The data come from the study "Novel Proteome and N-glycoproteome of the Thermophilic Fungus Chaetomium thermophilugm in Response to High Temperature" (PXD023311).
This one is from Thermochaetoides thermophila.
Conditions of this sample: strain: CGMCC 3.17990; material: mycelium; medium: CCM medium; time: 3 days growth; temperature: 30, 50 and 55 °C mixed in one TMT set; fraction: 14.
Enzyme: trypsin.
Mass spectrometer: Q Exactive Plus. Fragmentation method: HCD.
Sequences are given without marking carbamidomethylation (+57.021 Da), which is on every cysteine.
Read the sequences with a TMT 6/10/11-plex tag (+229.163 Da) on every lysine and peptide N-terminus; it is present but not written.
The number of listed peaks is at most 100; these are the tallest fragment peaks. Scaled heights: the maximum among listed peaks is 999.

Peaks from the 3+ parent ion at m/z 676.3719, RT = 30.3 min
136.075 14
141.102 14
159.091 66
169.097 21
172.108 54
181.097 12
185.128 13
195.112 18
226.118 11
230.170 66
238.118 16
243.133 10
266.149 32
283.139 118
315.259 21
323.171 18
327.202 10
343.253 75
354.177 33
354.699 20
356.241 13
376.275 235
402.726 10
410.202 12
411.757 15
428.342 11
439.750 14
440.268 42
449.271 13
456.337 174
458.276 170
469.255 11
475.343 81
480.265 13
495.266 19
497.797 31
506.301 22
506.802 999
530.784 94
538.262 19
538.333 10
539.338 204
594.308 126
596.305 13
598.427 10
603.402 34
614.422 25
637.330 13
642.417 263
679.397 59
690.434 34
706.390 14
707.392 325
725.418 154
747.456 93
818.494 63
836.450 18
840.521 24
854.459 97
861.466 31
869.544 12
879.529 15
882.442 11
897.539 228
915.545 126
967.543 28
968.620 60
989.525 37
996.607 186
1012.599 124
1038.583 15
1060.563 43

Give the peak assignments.
376.275 y1 +K, 539.338 y2 +Y, 725.418 y3 +W, 854.459 y4 +E, 967.543 y5 +L, 1038.583 y6 +A, 480.265 b2 +SY, 594.308 b3 +N, 707.392 b4 +L, 861.466 b6 +PG, 989.525 b7 +Q, 1060.563 b8 +A, 354.699 y3-NH3^2+, 836.450 y4-H2O, 679.397 a4, 283.139 internal PGQ, 354.177 internal PGQA, 596.305 internal PGQALE, 136.075 imm Y, 159.091 imm W, 230.170 intact tag

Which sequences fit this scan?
{"SYNLPGQALEWYK": "firm"}

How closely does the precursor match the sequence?
Since the calculated m/z is 676.3716, the error works out to +0.5 ppm.

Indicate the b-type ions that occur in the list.
b2, b3, b4, b6, b7 and b8.

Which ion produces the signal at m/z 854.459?
The peak at m/z 854.459 comes from y4, that is, the last 4 residues (EWYK), charge 1+.

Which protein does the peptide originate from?
Putative farnesyl pyrophosphate protein (CTHT_0028580, G0S7R8, Chaetomium thermophilum), residues 27 to 39.